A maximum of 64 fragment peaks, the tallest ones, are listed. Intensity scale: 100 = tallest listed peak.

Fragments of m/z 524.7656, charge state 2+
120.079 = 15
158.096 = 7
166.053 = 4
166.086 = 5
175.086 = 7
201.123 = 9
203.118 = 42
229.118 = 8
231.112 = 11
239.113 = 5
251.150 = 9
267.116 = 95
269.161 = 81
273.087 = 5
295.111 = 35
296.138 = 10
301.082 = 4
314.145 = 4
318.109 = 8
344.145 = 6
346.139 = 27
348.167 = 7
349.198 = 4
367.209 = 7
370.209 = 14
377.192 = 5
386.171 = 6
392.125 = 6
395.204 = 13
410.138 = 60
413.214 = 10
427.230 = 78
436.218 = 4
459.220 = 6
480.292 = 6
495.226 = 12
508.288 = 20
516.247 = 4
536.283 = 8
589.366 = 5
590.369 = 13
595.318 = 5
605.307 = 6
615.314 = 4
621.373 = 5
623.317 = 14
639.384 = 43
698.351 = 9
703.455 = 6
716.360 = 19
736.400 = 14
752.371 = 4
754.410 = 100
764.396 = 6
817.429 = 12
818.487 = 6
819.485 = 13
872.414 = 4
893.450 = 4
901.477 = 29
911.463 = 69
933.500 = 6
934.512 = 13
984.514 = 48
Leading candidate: M(ox)FDIVGTHL
How sure: firm
Calculated monoisotopic mass: 1047.5059 Da
Precursor error: +10.2 ppm
Intensity explained: 63%
Cleavages seen: 6 of 8
Protein match: Death effector domain-containing protein (DEDD, O75618)
Residues: 29-37
Residues whose order the peaks leave open: I4-V5, H8-L9
Fragment matches: 269.161 y2 +HL, 370.209 y3 +T, 427.230 y4 +G, 639.384 y6 +IV, 754.410 y7 +D, 901.477 y8 +F, 295.111 b2 +M(ox)F, 410.138 b3 +D, 251.150 y2-H2O, 508.288 y5-H2O, 621.373 y6-H2O, 736.400 y7-H2O, 231.112 b2-CH4SO, 346.139 b3-CH4SO, 392.125 b3-H2O, 615.314 b6-CH4SO, 716.360 b7-CH4SO, 267.116 a2, 516.247 parent-NH3^2, 201.123 int. DI-CO, 229.118 int. DI, 239.113 int. TH, 296.138 int. GTH, 395.204 int. VGTH, 120.079 imm(F)

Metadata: The sample is from Homo sapiens. No protease step here; the peptides were measured undigested. Mass spectrometer used: Q Exactive.